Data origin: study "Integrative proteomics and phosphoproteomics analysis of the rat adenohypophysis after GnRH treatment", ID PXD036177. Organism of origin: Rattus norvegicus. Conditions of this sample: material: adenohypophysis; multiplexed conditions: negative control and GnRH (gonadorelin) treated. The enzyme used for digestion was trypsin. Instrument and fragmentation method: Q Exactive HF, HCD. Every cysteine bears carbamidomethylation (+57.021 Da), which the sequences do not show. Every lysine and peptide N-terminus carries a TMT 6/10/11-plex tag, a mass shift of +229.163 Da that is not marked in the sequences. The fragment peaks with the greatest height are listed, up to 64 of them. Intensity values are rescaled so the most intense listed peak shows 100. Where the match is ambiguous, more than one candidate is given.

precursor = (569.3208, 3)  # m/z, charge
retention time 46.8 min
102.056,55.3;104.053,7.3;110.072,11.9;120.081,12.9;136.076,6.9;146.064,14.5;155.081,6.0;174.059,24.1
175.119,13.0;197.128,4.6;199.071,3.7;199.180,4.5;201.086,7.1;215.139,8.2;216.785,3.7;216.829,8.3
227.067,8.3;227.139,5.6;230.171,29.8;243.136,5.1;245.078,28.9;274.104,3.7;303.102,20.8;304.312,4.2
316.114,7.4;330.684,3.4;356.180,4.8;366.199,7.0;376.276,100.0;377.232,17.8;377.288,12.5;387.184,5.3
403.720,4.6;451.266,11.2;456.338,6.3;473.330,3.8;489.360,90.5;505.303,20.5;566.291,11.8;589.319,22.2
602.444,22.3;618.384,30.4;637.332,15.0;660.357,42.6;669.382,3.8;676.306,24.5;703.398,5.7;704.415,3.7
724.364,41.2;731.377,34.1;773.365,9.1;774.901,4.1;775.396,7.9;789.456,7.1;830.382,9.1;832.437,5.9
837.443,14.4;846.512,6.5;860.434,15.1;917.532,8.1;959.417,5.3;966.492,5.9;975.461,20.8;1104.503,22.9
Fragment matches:
376.276 y1 +K
489.360 y2 +L
602.444 y3 +L
846.512 y5 +DE
589.319 b3 +FPD
660.357 b4 +A
860.434 b6 +AE
975.461 b7 +D
1104.503 b8 +E
832.437 a6
316.114 AED internal
102.056 imm E
120.081 imm F
230.171 cleaved tag
Shortlist:
1. FPDAAEDELLK, very high, 99%
Chemical formula: C72[13C]8H126N14[15N]2O24
Calculated monoisotopic mass: 1704.9340 Da
Bonds covered: 7 of 10
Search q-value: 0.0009
Observed mass: 1704.941 Da
Order not shown by the fragments: F1-D3, A5-E6